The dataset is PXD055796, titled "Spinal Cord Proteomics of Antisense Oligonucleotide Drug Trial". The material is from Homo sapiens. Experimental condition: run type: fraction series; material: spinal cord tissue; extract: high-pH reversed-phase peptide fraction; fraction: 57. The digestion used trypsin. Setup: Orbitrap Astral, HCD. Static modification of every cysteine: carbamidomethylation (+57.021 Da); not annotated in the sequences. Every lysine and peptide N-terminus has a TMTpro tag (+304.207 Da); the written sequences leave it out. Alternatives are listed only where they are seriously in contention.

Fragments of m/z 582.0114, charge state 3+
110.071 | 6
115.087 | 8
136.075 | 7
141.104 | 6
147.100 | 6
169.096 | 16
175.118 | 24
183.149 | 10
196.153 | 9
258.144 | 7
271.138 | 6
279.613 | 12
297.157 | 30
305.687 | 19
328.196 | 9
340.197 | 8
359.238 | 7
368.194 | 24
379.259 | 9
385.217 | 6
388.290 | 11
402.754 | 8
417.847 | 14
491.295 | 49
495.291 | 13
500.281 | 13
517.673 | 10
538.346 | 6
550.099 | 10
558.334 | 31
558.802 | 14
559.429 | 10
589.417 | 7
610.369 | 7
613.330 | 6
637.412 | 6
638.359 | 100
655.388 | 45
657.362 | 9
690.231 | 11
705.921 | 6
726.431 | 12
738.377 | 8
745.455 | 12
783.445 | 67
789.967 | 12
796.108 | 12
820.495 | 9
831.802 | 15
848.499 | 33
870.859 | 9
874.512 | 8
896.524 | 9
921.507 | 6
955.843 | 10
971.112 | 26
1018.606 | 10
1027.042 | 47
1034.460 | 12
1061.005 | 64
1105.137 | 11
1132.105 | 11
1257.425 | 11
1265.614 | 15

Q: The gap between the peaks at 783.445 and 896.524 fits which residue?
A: Subtraction gives 113.079, which matches the residue mass of leucine or isoleucine (L/I) (113.084).

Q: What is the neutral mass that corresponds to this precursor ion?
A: Result 1743.012 Da; calc: (m/z − 1.00728) × 3.

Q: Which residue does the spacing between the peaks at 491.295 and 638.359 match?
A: Taking the difference yields 147.064, in agreement with phenylalanine (F), residue mass 147.068.

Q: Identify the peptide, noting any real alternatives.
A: {"WFPLLGAPAGAALR": "confident"}

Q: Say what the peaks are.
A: 175.118 y1+; 271.138 int AGAA; 297.157 int GAPA; 328.196 y7++; 359.238 y3+; 368.194 int PAGAA; 491.295 b1+; 558.334 y6+; 610.369 a2+; 638.359 b2+; 655.388 y7+; 726.431 y8+; 783.445 y9+; 848.499 b4+; 896.524 y10+; 1018.606 b6+

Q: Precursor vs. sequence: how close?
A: The theoretical value, m/z 582.0125, yields a relative error of -1.9 ppm.

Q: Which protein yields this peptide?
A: RAS protein activator like-3 (RASAL3, Q86YV0), residues 403 to 416.